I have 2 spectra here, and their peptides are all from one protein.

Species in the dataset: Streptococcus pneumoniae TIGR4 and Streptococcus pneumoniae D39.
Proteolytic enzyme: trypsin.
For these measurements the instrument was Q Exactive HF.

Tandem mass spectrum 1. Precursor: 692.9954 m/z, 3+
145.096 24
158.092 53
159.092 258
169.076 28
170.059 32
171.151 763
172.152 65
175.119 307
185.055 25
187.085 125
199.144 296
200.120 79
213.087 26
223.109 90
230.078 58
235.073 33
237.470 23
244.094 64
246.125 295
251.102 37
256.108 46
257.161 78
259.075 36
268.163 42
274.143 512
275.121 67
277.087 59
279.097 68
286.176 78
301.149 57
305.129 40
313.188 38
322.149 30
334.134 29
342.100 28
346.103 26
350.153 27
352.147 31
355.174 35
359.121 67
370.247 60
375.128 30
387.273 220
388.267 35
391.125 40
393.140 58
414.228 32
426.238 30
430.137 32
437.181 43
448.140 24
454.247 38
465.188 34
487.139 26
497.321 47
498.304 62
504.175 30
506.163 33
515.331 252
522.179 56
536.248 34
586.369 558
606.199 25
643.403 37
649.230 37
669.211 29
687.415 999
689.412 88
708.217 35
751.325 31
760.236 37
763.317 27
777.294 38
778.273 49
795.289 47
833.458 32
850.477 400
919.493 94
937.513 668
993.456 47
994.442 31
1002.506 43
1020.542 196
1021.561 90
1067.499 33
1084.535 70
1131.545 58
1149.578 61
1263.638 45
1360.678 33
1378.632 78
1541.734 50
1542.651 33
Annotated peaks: 175.119 y1 | 387.273 y3 | 515.331 y4 | 586.369 y5 | 687.415 y6 | 850.477 y7 | 937.513 y8 | 1084.535 y9 | 199.144 b2 | 286.176 b3 | 158.092 y1-NH3 | 257.161 y2-NH3 | 370.247 y3-NH3 | 497.321 y4-H2O | 498.304 y4-NH3 | 833.458 y7-NH3 | 919.493 y8-H2O | 1020.542 y9-CH4SO | 1263.638 y11-CH4SO | 1541.734 y13-CH4SO | 268.163 b3-H2O | 454.247 b4-H2O | 171.151 a2 | 223.109 internal-SY-CO | 230.078 internal-DN | 235.073 internal-M[Oxidation]S | 244.094 internal-NE | 251.102 internal-SY | 259.075 internal-EM[Oxidation]-H2O | 277.087 internal-EM[Oxidation] | 279.097 internal-YD | 301.149 internal-TAQ | 313.188 internal-AQL | 350.153 internal-WY | 359.121 internal-DNE | 393.140 internal-YDN | 437.181 internal-SWY | 536.248 internal-VSWY | 159.092 imm. W | 172.152 a2 iso1
Peptide matches:
  VVSWYDNEM[Oxidation]SYTAQLVR (secure, 99%)

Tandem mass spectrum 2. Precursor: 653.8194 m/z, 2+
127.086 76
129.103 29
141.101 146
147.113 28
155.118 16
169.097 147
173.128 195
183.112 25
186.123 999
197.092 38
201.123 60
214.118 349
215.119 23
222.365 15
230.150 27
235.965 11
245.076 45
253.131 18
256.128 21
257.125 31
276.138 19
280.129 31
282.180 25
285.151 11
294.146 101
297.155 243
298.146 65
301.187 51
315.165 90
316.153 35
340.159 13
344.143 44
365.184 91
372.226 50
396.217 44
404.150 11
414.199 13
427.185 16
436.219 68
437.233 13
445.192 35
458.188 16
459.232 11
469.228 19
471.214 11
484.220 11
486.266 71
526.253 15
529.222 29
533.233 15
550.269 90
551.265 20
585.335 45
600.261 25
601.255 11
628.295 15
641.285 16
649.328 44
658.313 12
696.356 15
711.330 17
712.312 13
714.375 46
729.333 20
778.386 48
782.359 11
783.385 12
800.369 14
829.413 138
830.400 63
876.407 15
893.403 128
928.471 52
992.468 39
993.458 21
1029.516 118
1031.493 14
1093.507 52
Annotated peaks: 147.113 y1 | 294.146 y2 | 365.184 y3 | 436.219 y4 | 550.269 y5 | 649.328 y6 | 778.386 y7 | 893.403 y8 | 992.468 y9 | 1093.507 y10 | 214.118 b2 | 315.165 b3 | 658.313 b6 | 129.103 y1-H2O | 230.150 y2-CH4SO | 276.138 y2-H2O | 301.187 y3-CH4SO | 372.226 y4-CH4SO | 486.266 y5-CH4SO | 533.233 y5-NH3 | 585.335 y6-CH4SO | 714.375 y7-CH4SO | 928.471 y9-CH4SO | 1029.516 y10-CH4SO | 197.092 b2-NH3 | 297.155 b3-H2O | 298.146 b3-NH3 | 396.217 b4-H2O | 641.285 b6-NH3 | 186.123 a2 | 173.128 internal-VT-CO | 183.112 internal-VT-H2O | 201.123 internal-VT | 245.076 internal-DE | 257.125 internal-NAA | 344.143 internal-VDE | 414.199 internal-EVNA | 445.192 internal-TVDE | 458.188 internal-DEVN
Peptide matches:
  NVTVDEVNAAM[Oxidation]K (secure, 99%)

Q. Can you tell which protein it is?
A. Glyceraldehyde-3-phosphate dehydrogenase (gap, A0A0H2ZNS0, Streptococcus pneumoniae).

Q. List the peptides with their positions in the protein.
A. NVTVDEVNAAMK (252-263), VVSWYDNEMSYTAQLVR (309-325).

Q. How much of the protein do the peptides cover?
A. 29/335 residues (9%).